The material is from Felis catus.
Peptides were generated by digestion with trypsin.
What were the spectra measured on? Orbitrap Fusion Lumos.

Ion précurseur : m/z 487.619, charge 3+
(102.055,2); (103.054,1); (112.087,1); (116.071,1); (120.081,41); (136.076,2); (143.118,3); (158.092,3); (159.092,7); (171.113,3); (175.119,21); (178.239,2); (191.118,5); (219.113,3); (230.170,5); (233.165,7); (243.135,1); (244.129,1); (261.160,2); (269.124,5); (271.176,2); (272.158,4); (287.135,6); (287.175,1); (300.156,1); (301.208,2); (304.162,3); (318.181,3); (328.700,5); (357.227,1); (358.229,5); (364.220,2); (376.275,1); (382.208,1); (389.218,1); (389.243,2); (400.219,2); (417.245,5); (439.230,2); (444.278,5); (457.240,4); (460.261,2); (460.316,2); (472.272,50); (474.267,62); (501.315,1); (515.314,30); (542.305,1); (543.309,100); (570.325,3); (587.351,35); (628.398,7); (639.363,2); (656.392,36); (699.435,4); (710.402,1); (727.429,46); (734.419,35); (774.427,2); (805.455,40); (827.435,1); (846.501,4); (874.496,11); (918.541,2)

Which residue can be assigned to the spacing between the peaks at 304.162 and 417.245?
The residue mass of leucine or isoleucine (L/I) is 113.084, which matches the gap of 113.083.

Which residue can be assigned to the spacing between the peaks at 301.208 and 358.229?
The residue mass of glycine (G) is 57.021, which matches the gap of 57.021.

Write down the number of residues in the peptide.
It has 12 residues.

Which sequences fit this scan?
[TMT6plex]-AGNALAFLGLER (near certain)

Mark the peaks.
- b4+, 543.31
- y4+, 474.27
- b3+, 472.27
- b6+, 727.43
- immonium F, 120.08
- y7+, 805.46
- b5+, 656.39
- y5+, 587.35
- y6+, 734.42
- a4+, 515.31
- y1+, 175.12
- b7+, 874.50
- internal FL-CO, 233.17
- a5+, 628.40
- y2-NH3+, 287.14
- b2+, 358.23
- internal AF-CO, 191.12
- intact tag, 230.17
- a3+, 444.28
- y3+, 417.25
- y4-NH3+, 457.24
- a6+, 699.44
- a7+, 846.50
- y2+, 304.16
- internal AF, 219.11
- internal LG, 171.11
- y5-NH3+, 570.33
- internal FLG, 318.18
- internal LG-CO, 143.12
- y1-NH3+, 158.09
- y3-NH3+, 400.22
- y8+, 918.54
- immonium E, 102.06
- b1+, 301.21
- b5-NH3+, 639.36
- internal FL, 261.16
- immonium R-NH3, 112.09
- internal AFLG, 389.22
- internal GLE, 300.16
- internal LE, 243.14
- b6-NH3+, 710.40

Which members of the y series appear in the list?
y1, y2, y3, y4, y5, y6, y7 and y8.